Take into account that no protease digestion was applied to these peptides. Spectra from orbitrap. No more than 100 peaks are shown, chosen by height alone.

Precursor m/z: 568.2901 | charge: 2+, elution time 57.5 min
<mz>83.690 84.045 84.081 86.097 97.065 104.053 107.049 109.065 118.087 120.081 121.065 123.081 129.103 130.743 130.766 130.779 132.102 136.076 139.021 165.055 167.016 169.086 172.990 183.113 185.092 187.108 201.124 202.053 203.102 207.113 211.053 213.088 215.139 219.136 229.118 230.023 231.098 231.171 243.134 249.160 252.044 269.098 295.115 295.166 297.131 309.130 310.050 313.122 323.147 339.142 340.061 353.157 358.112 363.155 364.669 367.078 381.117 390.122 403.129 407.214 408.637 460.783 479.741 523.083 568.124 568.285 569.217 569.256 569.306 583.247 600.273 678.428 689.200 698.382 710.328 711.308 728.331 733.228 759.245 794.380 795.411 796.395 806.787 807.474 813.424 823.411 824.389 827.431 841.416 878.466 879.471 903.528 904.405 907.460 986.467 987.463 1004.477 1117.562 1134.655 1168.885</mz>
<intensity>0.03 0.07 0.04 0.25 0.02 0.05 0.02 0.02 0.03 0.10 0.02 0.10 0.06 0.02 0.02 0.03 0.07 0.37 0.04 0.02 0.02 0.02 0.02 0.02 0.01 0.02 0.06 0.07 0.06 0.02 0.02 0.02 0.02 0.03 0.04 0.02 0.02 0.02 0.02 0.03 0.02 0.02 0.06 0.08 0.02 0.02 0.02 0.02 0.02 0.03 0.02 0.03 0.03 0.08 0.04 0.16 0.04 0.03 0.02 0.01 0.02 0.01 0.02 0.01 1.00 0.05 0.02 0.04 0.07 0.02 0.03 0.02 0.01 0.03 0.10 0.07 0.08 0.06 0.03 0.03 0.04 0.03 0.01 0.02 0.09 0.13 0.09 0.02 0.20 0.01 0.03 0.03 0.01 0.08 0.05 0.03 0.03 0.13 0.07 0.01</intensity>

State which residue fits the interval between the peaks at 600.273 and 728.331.
The spacing comes out at 128.058. That corresponds to glutamine (Q), residue mass 128.059.

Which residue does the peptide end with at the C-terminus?
L/I, leucine or isoleucine.

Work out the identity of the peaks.
* 136.076 = imm. Y
* 86.097 = imm. L/I
* 841.416 = b7
* 823.411 = b7-H2O
* 710.328 = b6-H2O
* 813.424 = a7
* 824.389 = b7-NH3
* 728.331 = b6
* 295.166 = y2
* 711.308 = b6-NH3
* 84.045 = imm. E-H2O
* 132.102 = y1
* 986.467 = b8-H2O
* 364.669 = b6²⁺
* 1004.477 = b8
* 987.463 = b8-H2O iso1
* 600.273 = b5
* 583.247 = b5-NH3
* 878.466 = y7

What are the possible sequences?
QEDRAQLYI (confidence 0.98)

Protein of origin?
Thrombospondin-1 (THBS1, P07996), residues 161 to 169.

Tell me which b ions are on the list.
b5, b6, b7 and b8.

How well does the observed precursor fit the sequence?
The calculated value is m/z 568.2907, and the resulting error is -1.1 ppm.